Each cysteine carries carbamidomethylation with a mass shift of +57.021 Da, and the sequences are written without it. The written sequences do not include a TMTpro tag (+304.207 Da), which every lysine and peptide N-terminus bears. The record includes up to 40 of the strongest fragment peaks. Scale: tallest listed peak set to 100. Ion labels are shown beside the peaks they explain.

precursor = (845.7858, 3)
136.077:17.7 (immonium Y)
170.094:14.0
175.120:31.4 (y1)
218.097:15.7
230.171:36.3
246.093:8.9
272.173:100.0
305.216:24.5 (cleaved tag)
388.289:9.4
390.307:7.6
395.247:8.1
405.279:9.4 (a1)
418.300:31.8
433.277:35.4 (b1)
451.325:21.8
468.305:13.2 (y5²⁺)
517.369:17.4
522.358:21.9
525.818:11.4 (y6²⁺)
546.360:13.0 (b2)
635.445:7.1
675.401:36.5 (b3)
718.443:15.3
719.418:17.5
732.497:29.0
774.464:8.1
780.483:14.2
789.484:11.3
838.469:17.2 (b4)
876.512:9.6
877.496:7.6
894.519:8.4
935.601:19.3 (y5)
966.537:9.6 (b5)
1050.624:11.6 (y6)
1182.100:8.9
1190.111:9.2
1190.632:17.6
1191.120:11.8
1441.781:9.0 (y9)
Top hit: QLEYQQFEDDKLSQR
Estimated confidence: 0.99
Calculated mass: 2534.3262 Da
Mass error: +3.7 ppm
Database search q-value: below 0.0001
Stretches of unproven order: F7-D9, K11-Q14

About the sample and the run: Sampled organism(s): Mus musculus. Protein digestion was performed with trypsin. Data acquired on Orbitrap Fusion Lumos.